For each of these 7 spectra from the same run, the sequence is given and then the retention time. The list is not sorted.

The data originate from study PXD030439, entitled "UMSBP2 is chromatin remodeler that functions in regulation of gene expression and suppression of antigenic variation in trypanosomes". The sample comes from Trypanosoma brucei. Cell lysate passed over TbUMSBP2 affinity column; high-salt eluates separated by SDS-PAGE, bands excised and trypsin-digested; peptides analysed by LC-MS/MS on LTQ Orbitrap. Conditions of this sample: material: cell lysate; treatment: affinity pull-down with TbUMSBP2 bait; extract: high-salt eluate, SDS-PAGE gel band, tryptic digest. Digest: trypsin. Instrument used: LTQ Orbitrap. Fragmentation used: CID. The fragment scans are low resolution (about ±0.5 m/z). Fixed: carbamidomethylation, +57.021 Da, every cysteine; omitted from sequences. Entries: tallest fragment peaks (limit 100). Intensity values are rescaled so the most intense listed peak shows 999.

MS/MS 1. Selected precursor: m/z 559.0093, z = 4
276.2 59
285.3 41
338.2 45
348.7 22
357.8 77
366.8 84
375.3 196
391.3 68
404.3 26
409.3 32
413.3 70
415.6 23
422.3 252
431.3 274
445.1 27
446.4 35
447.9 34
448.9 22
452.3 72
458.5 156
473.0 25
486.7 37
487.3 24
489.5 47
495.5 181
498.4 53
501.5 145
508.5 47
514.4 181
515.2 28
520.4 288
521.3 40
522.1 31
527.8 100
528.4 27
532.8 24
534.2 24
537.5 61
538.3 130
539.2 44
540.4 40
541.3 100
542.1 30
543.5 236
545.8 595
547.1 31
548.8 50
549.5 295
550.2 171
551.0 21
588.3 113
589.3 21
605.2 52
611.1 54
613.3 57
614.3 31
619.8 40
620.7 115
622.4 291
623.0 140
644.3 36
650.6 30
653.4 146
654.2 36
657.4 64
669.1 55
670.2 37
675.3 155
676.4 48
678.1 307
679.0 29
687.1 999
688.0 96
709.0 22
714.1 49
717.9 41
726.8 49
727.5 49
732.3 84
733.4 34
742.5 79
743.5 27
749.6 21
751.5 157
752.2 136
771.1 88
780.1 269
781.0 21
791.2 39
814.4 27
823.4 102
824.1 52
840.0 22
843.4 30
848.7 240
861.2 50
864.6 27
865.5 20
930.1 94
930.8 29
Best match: FHSSESGEEM(ox)TTLKDYVTR (0.99)
Annotated peaks: y2 276.2; b7^2+ 366.8; y3 375.3; b8^2+ or a4 431.3; y11^3+ 458.5; y12^3+ 501.5; y13^3+ or y4-18 520.4; y4 538.3; y4 isotope 539.2; b5 588.3; b5 isotope 589.3; y10^2+ 622.4; y5 653.4; y5 isotope 654.2; b6 675.3; b6 isotope 676.4; y11-18^2+ 678.1; y11^2+ 687.1; b7 732.3; b7 isotope 733.4; y12^2+ 751.5; y13^2+ 780.1; y14^2+ 823.4; b15^2+ 848.7; b16^2+ 930.1
Recorded at 25.1 min

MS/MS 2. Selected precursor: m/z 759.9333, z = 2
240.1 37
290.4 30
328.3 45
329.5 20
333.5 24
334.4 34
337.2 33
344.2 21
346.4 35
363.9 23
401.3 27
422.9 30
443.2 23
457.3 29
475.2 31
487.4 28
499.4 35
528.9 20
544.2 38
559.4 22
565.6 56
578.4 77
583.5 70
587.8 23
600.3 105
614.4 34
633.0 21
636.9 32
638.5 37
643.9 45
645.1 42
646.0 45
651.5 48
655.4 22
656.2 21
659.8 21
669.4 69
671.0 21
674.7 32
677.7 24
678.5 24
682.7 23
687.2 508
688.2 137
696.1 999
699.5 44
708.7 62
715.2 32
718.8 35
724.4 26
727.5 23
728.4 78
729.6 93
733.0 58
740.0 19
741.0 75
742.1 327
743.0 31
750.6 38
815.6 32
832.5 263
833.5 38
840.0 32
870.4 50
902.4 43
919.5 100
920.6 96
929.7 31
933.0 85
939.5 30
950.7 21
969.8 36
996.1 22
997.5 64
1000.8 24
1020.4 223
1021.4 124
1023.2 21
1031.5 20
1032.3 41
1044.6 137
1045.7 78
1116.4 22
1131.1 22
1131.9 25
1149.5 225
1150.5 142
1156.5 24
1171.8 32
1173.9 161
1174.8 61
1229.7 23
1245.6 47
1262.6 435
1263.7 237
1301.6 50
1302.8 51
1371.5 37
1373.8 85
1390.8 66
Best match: KKLETSPFIEQAK (0.99)
Annotated peaks: b2-17 240.1; y4 475.2; b4 499.4; b5 600.3; b6-18 669.4; b6 or b12^2+ 687.2; y12^2+ 696.1; y7 832.5; y7 isotope 833.5; y8 919.5; y9 1020.4; y9 isotope 1021.4; b9 1044.6; b9 isotope 1045.7; y10 1149.5; y10 isotope 1150.5; b10 1173.9; b10 isotope 1174.8; y11-17 1245.6; y11 1262.6; y11 isotope 1263.7; b11 1301.6; y12-17 1373.8; y12 1390.8
Recorded at 22.3 min

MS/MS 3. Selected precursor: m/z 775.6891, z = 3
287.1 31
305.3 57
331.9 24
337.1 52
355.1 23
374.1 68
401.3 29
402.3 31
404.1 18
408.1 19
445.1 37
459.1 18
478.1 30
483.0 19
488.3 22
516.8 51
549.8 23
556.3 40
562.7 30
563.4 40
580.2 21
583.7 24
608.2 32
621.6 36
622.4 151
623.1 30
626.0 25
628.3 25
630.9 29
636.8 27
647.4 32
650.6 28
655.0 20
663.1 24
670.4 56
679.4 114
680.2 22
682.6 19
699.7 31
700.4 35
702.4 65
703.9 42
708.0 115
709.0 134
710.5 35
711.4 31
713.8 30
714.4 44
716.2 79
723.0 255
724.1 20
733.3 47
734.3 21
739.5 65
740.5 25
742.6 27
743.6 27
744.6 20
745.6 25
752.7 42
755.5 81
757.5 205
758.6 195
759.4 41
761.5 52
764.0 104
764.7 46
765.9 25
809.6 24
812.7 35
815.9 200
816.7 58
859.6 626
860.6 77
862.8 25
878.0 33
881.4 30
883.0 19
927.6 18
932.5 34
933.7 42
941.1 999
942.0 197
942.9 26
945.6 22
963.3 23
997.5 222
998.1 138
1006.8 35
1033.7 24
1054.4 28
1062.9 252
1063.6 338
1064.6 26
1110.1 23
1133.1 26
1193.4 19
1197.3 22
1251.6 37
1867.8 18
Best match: AEMLYSGESNPDEKYYMGIK (0.99)
Annotated peaks: b4 445.1; b5 608.2; y10^2+ 622.4; y11^2+ 679.4; y18^3+ 709.0; y12^2+ 723.0; y6-17 757.5; y14^2+ 815.9; y15^2+ 859.6; b8 881.4; y16^2+ 941.1; y17^2+ 997.5; b18^2+ 1033.7; y18^2+ 1062.9
Recorded at 30.5 min

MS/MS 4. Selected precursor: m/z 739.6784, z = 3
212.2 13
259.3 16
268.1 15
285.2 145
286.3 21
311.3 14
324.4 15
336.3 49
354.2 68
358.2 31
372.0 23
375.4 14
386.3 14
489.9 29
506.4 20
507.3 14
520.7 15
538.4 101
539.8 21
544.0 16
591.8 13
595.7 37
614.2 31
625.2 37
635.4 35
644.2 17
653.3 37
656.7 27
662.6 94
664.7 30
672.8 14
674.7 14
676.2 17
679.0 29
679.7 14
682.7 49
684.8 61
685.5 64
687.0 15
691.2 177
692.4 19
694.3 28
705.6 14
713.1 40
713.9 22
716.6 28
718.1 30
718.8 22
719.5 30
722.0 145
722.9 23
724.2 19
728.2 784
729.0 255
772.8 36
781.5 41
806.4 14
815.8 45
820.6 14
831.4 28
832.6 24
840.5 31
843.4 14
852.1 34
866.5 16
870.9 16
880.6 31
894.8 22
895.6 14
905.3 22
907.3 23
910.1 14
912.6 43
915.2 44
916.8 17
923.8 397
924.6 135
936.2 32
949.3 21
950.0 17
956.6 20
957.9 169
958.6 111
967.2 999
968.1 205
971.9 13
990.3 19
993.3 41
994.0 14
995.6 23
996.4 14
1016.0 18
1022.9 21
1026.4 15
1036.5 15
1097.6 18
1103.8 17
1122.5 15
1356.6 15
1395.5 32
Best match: FHSSESGEEMTTLKDYVTR (0.99)
Annotated peaks: b2 285.2; b3-18 354.2; y3-17 358.2; b3 372.0; y4 538.4; y5-18 635.4; b12^2+ 662.6; y11^2+ 679.0; y18^3+ 691.2; y6 781.5; b15^2+ 840.5; y16^2+ 923.8; y17-18^2+ 957.9; y17^2+ 967.2; y8 995.6; y8 isotope 996.4
Recorded at 29.9 min

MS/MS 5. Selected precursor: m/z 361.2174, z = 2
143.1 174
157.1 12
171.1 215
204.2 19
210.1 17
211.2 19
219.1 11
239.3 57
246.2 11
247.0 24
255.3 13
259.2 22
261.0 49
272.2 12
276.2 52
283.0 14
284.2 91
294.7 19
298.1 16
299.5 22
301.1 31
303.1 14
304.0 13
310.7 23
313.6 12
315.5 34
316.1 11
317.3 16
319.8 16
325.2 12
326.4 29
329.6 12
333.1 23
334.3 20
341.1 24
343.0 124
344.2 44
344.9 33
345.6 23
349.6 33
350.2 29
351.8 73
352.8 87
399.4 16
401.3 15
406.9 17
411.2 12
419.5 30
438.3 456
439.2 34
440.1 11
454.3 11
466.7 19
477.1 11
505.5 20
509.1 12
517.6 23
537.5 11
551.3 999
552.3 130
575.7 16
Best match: GLIYAGK (0.95)
Annotated peaks: a2 143.1; b2 171.1; b3 284.2; y4 438.3; y4 isotope 439.2; y5 551.3; y5 isotope 552.3
Recorded at 21.7 min

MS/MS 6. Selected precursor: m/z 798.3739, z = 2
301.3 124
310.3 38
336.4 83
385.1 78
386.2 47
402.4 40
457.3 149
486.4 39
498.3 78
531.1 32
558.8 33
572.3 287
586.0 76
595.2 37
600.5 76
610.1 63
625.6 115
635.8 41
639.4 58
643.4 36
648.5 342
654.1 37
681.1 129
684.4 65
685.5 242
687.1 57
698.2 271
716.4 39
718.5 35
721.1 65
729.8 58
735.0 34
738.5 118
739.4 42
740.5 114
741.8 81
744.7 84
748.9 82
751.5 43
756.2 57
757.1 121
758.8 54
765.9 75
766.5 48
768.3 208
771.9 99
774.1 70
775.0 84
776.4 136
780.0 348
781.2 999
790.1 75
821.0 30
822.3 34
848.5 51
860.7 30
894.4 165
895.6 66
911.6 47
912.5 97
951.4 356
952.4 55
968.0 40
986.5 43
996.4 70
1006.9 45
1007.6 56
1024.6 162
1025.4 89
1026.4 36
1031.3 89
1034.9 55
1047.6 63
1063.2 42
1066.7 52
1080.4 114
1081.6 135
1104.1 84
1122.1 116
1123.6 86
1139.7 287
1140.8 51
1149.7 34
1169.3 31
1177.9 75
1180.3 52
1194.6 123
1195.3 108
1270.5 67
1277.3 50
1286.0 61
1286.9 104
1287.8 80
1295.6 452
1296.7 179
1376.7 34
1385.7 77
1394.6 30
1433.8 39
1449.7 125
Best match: NSVTNEEHIDFYK (0.99)
Annotated peaks: b3 301.3; y2 310.3; b4 402.4; y3 457.3; b5-18 498.3; y4 572.3; y10^2+ 648.5; y5 685.5; y11^2+ 698.2; y12^2+ 741.8; b8-17 894.4; b8-17 isotope 895.6; b8 911.6; y7 951.4; y7 isotope 952.4; b9-17 1007.6; b9 1024.6; y8 1080.4; b10 1139.7; b10 isotope 1140.8; y9 1194.6; b11 1286.9; b11 isotope 1287.8; y10 1295.6; y10 isotope 1296.7; y11-18 1376.7; b12 1449.7
Recorded at 25.9 min

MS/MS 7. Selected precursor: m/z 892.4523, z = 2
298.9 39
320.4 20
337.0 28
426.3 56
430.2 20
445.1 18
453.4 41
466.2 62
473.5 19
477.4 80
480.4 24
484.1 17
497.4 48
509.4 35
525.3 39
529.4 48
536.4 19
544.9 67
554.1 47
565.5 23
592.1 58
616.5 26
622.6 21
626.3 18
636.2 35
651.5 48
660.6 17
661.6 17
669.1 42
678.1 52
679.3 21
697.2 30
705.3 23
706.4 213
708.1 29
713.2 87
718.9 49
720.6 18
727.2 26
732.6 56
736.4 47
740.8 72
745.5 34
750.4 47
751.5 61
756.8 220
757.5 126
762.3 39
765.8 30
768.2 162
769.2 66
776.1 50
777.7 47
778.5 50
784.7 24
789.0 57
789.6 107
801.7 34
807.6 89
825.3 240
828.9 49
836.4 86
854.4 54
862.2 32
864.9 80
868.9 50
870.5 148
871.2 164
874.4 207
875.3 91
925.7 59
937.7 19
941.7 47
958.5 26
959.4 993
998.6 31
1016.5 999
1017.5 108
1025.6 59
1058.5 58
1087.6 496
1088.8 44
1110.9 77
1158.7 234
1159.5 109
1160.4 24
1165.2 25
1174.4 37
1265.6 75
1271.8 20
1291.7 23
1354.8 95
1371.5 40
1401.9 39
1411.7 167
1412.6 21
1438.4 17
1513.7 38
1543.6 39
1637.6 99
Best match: SAITGPVAAGPPECESIK (0.99)
Annotated peaks: b5 430.2; b6-18 509.4; b7 626.3; y5 636.2; b8-18 679.3; y14^2+ 706.4; b9-18 750.4; y15^2+ 756.8; b9 768.2; b9 isotope 769.2; b10-18 807.6; b10 825.3; y7 862.2; y8 959.4; y9 1016.5; y9 isotope 1017.5; y10 1087.6; y10 isotope 1088.8; y11 1158.7; y13 1354.8; y14 1411.7; y14 isotope 1412.6; b17 1637.6
Recorded at 26.3 min